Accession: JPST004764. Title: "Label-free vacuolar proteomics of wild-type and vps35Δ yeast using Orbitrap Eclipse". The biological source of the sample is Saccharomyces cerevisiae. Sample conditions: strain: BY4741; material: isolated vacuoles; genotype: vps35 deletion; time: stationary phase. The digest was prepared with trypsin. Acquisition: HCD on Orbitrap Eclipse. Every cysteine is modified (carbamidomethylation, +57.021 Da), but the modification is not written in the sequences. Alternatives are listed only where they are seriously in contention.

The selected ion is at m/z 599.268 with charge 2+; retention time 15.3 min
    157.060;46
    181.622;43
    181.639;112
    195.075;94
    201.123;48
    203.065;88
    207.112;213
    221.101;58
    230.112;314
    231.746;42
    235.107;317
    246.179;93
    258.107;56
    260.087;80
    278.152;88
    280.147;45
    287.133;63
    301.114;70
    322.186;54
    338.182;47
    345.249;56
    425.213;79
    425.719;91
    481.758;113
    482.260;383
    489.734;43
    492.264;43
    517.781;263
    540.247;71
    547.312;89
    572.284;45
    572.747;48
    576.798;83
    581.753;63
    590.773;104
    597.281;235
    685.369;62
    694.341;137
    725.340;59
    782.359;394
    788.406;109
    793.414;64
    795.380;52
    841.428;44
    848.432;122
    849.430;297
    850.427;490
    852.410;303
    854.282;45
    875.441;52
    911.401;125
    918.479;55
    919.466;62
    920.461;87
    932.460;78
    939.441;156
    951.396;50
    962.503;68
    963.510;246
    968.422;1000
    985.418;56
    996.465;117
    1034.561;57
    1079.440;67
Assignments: y9 at 968.42 | y7 at 782.36 | b2 at 230.11 | y5 at 597.28 | y8 at 911.40 | b3 at 287.13 | y6 at 725.34 | y2 at 322.19 | y9-NH3 at 951.40
Potential peptides:
* TQGEGQGSMFR, 99%
Modified residues: none
Elemental formula: C48H76N16O18S
Monoisotopic mass: 1196.5244 Da
Share of listed intensity explained: 28%
Source protein: Transcription initiation factor TFIID subunit 11 (TAF11, Q04226)
Stretches of unproven order: T1-Q2, G7-M9, F10-R11